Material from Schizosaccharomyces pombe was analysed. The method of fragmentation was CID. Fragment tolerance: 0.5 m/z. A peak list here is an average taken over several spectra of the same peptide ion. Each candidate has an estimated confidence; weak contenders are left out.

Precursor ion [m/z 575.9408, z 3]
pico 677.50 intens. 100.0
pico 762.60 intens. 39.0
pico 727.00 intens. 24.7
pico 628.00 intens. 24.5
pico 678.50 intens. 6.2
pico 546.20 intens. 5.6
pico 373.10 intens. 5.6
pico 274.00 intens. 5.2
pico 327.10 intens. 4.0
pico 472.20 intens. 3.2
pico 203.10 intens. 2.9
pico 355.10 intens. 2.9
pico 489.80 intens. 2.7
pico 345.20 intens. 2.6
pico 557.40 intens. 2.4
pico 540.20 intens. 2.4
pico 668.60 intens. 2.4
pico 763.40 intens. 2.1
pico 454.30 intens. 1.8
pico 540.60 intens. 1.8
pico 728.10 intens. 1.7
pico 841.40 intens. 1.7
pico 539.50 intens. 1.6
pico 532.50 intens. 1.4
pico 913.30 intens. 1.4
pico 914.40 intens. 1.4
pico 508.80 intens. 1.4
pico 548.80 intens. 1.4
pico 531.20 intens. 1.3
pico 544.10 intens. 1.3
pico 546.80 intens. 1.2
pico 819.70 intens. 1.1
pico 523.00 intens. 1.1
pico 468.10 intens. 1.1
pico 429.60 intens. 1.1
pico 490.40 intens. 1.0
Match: SDAVVYIHPDEEHSK (confidence 99%)
Modifications: none | Calculated monoisotopic mass: 1724.8006 Da | Bonds covered: 6 of 14 | Residues whose order the peaks leave open: S1-D2, H8-K15
Assigned peaks: y8++ at 489.80; y8+++ at 327.10; y9++ at 546.20; y10++ at 628.00; y11++ at 677.50; y12++ at 727.00; y13++ at 762.60; b2 at 203.10; b3 at 274.00; b4 at 373.10; b5 at 472.20; b4-H2O at 355.10; b10-H2O++ at 540.20; a4 at 345.20